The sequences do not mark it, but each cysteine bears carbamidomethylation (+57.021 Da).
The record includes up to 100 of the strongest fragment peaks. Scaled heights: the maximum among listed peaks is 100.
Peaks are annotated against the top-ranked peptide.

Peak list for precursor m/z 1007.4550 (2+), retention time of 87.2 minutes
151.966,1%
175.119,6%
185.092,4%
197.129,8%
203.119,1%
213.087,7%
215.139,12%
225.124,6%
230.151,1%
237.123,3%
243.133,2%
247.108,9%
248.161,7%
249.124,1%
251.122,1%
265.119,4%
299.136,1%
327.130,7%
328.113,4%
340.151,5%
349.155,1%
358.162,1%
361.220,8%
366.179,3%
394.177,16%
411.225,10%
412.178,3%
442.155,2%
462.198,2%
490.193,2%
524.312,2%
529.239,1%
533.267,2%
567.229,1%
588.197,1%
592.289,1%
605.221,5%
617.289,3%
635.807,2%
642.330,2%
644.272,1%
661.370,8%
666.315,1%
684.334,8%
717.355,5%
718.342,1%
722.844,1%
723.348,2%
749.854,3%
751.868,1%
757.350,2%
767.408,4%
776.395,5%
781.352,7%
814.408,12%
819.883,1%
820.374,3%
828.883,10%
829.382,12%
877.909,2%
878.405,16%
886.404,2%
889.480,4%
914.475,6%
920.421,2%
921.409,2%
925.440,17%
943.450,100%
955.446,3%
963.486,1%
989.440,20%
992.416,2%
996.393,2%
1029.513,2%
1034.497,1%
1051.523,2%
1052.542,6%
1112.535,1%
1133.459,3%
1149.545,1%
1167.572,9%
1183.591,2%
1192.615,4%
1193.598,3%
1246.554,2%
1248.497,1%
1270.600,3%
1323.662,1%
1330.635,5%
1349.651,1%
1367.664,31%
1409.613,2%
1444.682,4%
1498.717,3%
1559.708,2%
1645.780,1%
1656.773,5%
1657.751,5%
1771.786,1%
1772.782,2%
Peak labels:
829.382  y13++ isotope
215.139  a2
828.883  y13++
411.225  y3
1167.572  y9
661.370  y5
248.161  y2
327.130  int. PDN
225.124  b2-H2O
1052.542  y8
776.395  y6
1656.773  y13
605.221  int. PDNYD
340.151  b3-H2O
1330.635  y10
889.480  y7
328.113  int. DPD
1444.682  y11
820.374  y13-NH3++
366.179  int. LDH
524.312  y4
442.155  int. DPDN
490.193  int. PDNY
886.404  y14++
1559.708  y12
1772.782  y14 isotope
243.133  b2
723.348  y11++ isotope
722.844  y11++
529.239  int. YLDH
1771.786  y14
230.151  y2-H2O
819.883  y13-H2O++
358.162  b3
Candidate sequences: {"EIDPDNYDYLDHIYTK": 0.99}
PTMs: none
Theoretical neutral mass: 2012.9004 Da
Matched intensity: 29%
Bond coverage: 13 of 15
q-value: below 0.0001
Precursor neutral mass: 2012.895 Da

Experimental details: The sample was prepared from Bombyx mori. Conditions of this sample: material: whole animal; time: pupa, day 3 post-pupation; stage: pupa. Proteins were cut into peptides with trypsin. Peptides were fragmented with HCD and the spectra were recorded on Orbitrap Exploris 480.